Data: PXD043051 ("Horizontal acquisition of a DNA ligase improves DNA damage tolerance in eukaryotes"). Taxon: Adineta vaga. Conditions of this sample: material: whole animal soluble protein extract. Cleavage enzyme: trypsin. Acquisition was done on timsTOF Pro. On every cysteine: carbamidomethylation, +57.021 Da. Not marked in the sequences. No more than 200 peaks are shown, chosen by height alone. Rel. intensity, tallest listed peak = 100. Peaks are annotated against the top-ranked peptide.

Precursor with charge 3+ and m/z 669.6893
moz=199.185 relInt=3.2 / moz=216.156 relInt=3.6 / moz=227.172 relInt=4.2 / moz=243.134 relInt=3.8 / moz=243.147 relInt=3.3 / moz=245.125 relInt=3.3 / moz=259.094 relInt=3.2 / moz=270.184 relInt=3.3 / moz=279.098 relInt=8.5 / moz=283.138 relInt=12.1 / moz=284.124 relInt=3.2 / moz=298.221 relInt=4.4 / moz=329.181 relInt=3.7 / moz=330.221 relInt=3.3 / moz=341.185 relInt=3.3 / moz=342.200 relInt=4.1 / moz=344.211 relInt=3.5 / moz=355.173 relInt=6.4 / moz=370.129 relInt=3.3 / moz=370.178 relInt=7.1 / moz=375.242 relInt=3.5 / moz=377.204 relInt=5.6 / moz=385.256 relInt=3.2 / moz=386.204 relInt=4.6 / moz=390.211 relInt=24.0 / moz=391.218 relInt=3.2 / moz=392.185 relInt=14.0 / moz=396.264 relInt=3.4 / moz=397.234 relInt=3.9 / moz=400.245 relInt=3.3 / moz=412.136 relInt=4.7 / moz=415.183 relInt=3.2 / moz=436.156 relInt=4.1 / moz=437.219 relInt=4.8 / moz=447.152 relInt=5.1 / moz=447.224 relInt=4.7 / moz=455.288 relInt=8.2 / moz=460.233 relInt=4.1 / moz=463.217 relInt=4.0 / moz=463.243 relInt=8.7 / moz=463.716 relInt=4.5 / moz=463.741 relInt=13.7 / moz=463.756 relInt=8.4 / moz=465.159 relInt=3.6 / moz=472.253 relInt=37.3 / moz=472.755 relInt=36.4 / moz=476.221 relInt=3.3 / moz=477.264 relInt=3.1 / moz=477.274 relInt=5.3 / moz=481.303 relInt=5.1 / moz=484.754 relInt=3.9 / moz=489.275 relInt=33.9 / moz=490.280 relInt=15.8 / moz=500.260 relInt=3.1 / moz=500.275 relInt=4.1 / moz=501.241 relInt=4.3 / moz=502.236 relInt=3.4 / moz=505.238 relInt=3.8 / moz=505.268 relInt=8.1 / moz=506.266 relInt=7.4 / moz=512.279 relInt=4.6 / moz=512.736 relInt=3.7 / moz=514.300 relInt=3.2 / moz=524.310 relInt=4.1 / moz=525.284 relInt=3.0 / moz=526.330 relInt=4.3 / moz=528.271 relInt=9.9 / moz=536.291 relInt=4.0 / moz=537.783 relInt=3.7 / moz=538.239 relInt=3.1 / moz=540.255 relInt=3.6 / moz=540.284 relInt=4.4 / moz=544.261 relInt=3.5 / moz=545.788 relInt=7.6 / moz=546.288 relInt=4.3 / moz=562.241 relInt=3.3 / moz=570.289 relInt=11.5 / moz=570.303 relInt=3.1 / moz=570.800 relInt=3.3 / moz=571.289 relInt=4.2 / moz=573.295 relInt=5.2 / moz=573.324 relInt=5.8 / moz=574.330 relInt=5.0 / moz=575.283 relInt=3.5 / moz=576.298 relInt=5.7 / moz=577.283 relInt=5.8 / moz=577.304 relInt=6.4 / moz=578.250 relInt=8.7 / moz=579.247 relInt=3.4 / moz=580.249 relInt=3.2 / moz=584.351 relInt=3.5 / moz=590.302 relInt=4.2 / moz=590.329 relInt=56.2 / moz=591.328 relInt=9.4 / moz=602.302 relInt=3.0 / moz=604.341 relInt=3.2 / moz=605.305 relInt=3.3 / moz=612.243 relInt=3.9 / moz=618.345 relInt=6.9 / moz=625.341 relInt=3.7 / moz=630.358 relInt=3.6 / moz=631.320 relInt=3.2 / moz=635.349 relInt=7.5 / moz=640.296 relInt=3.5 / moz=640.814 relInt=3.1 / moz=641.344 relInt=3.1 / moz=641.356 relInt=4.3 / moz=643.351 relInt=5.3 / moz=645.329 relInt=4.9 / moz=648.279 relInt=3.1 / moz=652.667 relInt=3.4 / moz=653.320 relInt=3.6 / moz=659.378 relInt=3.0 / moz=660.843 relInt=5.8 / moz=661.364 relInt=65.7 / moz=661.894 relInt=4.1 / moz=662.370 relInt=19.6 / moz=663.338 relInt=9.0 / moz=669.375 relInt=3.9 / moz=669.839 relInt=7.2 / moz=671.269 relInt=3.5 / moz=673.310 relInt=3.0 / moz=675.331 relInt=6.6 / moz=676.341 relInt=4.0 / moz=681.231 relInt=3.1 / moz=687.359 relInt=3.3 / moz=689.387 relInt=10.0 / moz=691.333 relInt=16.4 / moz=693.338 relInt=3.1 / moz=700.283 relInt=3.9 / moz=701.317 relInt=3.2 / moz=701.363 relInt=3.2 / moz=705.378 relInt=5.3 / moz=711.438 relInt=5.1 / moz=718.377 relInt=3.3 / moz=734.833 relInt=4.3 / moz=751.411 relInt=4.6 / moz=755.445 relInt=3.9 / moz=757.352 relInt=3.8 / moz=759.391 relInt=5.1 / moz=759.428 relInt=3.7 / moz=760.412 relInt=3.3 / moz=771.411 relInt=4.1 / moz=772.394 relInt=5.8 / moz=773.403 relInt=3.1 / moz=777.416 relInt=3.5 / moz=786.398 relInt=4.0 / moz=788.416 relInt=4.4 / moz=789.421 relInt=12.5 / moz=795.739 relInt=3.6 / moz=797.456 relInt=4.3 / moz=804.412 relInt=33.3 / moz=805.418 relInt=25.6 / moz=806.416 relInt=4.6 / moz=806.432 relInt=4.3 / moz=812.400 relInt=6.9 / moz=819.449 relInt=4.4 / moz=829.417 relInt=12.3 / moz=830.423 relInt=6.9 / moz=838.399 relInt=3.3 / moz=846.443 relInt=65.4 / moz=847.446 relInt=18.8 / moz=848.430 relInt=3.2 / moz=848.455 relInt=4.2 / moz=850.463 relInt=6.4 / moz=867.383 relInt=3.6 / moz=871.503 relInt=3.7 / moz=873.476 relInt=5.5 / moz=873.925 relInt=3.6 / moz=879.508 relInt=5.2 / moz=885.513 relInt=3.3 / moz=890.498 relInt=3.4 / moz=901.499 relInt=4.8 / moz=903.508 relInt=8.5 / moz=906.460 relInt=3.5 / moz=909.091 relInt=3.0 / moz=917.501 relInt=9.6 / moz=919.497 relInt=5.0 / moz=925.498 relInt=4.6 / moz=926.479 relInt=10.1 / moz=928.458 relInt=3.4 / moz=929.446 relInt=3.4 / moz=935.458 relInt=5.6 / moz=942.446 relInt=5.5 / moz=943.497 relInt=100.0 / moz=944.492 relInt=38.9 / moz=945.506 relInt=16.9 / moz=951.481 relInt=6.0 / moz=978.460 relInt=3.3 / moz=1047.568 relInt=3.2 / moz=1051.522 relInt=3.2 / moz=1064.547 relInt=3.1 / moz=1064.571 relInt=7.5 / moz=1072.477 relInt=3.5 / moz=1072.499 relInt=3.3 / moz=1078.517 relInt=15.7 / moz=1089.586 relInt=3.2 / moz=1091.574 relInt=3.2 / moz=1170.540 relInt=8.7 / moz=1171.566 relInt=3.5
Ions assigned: b2 227.17; y2-NH3 245.13; int(YD) 279.10; int(PGQ) 283.14; int(ATVG) 329.18; y8-H2O 2+ 386.20; y4 390.21; y4 iso1 391.22; int(LYD) 392.19; int(DLAD) 415.18; int(ADLF) 447.22; int(YDLA) 463.22; y10-H2O 2+ 463.24; y10-NH3 2+ 463.74; y10 2+ 472.25; y10 2+ iso1 472.76; a4 477.27; y5 489.28; y5 iso1 490.28; b4 505.27; y11 2+ 545.79; y11 2+ iso1 546.29; y6-NH3 573.30; y6 590.33; y6 iso1 591.33; b5 618.35; y7-H2O 643.35; y7 661.36; y7 iso1 662.37; b6 689.39; y8-H2O 771.41; y8-NH3 772.39; y8-NH3 iso1 773.40; b7-H2O 786.40; y8 789.42; b7 804.41; b7 iso1 805.42; b7 iso2 806.42; y9-NH3 829.42; y9-NH3 iso1 830.42; y9 846.44; y9 iso1 847.45; y9 iso2 848.46; b8 917.50; y10-H2O 925.50; y10-NH3 926.48; y10 943.50; y10 iso1 944.49; b9 1064.57
Hits:
  LLYDLADLFPGQATVGASR (confidence 0.99)
Modifications: none | Monoisotopic mass: 2006.0473 Da | Matched intensity: 54% | Backbone bonds with an ion: 13 of 18 | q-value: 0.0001